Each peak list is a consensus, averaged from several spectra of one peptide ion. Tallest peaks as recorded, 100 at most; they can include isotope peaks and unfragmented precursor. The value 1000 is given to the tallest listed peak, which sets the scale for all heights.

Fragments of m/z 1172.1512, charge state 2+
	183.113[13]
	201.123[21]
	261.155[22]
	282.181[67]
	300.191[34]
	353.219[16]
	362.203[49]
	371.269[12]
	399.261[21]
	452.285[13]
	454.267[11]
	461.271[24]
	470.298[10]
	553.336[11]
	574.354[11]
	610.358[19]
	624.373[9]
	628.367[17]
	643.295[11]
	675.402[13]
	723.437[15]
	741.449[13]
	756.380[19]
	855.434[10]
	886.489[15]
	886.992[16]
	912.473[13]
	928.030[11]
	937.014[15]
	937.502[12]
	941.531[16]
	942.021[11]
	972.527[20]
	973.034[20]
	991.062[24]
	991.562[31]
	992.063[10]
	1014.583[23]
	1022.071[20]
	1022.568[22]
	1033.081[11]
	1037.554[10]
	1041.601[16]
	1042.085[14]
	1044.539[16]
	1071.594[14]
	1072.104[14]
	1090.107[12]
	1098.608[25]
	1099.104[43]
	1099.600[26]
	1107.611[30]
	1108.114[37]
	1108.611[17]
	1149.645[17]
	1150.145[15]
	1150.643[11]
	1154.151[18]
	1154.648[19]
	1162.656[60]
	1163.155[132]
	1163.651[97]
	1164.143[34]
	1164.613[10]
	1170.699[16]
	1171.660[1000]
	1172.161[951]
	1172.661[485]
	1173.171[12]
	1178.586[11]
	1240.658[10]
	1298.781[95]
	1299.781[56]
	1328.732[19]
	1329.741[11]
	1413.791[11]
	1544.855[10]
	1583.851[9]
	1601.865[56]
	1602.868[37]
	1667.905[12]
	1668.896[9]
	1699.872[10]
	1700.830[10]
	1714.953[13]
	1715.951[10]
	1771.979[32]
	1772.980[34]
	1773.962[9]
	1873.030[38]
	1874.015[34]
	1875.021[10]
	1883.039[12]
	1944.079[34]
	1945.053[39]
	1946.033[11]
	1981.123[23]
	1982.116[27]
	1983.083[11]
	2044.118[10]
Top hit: VTVVATGIGMDKRPEITLVTN(deam)K
Match probability: 70%
Lower-ranked matches: VTVVATGIGMDKR(cit)PEITLVTNK (30%)
Taxon: Escherichia coli
Peak identities, assuming the first:
mz,ion
183.11,b2-H2O
201.12,b2
282.18,b3-H2O
300.19,b3
371.27,a4
399.26,b4
452.29,b5-H2O
470.30,b5
553.34,b6-H2O
610.36,b7-H2O
628.37,b7
723.44,b8-H2O
741.45,b8
937.50,y17 2+
941.53,b18 2+
942.02,b18 2+ isotope
991.06,b19 2+
991.56,b19 2+ isotope
992.06,b19 2+ 2nd isotope
1041.60,b20 2+
1044.54,b11
1099.10,b21 2+
1099.60,b21 2+ isotope
1163.16,prec-H2O 2+
1163.65,prec-H2O 2+ isotope
1164.14,prec-H2O 2+ 2nd isotope
1172.16,prec 2+
1172.66,prec 2+ isotope
1173.17,prec 2+ 2nd isotope
1328.73,b13
1329.74,b13 isotope
1667.91,b16
1668.90,b16 isotope
1945.05,y18
1946.03,y18 isotope
1981.12,b19
1982.12,b19 isotope

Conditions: Origin (species): Escherichia coli. Acquired with HCD fragmentation.